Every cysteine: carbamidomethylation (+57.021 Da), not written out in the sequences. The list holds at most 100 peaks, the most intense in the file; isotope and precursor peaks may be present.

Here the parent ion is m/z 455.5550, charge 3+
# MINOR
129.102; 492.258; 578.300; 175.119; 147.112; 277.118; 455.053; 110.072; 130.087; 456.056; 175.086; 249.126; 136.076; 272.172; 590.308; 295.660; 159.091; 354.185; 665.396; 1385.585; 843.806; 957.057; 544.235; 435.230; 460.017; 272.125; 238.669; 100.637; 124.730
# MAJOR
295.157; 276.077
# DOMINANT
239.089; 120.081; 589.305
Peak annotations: 175.119 y1 | 272.172 y2 | 435.230 y3 | 492.258 y4 | 589.305 y5 | 295.157 y5^2 | 277.118 b2 | 249.126 a2 | 272.125 int. DGV | 120.081 imm F | 136.076 imm Y | 295.660 y5^2 13C | 590.308 y5 13C
First choice: FEDGVLDPGYPR
Probability: 99%
Alternatives: none close
Mods: none
Theoretical neutral mass: 1363.6408 Da
Precursor mass error: +1.7 ppm
Cleavages seen: 6 of 11
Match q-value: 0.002
From protein: Vitronectin (Vtn, P29788)
Residues: 229-240
Protein's organism: Mus musculus
Order taken from the database: F1-E2, D3-D7

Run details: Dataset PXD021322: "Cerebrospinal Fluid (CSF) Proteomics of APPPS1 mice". The sample was obtained from Mus musculus. Sample details: material: cerebrospinal fluid; time: adult. Enzyme: trypsin. These are HCD spectra acquired on Q Exactive.